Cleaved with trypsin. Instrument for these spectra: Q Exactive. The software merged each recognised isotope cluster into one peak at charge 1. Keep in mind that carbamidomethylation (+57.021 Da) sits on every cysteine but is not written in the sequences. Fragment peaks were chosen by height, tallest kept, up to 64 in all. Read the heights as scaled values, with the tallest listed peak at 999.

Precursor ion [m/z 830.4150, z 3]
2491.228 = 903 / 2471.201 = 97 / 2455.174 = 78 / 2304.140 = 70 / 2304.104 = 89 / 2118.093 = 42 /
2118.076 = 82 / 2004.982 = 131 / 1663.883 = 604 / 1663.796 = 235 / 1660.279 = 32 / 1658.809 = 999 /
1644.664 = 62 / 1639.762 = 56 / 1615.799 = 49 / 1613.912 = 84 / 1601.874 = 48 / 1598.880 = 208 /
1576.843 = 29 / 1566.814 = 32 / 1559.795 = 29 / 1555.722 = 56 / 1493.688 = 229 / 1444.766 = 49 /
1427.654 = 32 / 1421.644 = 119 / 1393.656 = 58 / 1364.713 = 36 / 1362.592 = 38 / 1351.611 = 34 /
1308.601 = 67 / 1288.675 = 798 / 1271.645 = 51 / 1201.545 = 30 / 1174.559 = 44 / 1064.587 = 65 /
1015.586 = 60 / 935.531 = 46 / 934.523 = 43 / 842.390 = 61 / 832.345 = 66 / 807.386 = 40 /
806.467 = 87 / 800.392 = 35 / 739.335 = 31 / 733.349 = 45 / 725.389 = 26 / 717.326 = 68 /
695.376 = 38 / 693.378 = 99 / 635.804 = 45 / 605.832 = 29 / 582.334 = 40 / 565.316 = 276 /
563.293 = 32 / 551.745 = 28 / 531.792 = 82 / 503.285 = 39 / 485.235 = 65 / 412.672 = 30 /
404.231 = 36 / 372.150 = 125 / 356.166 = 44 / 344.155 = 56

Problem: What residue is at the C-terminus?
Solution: Arginine (R).

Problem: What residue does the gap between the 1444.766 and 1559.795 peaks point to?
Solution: It works out to 115.029, which fits aspartate (D) (residue mass 115.027).

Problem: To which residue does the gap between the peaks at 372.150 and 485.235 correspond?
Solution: With a residue mass of 113.084, leucine or isoleucine (L/I) matches the gap of 113.085.

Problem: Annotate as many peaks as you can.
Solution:
  1288.675 y_12
  565.316 y_5
  2004.982 y_19
  372.150 b_4
  693.378 y_6
  806.467 y_7
  2118.076 y_20
  531.792 y_10²⁺
  2304.140 y_22
  485.235 b_5
  842.390 b_17²⁺
  1555.722 b_16
  344.155 a_4
  1271.645 y_12-NH3
  1444.766 y_14
  935.531 y_8 isotope
  934.523 y_8
  503.285 y_9²⁺
  1427.654 b_14
  1201.545 b_12
  1559.795 y_15
  551.745 b_11²⁺

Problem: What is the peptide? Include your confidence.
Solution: NAGEIGEMKDGVPEGAQLQGPVHR
Certainty: 99%

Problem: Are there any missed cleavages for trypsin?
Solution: Total missed: 1 (after K9).

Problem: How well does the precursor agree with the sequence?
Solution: m/z (calc) = 830.4116; error = +4.1 ppm.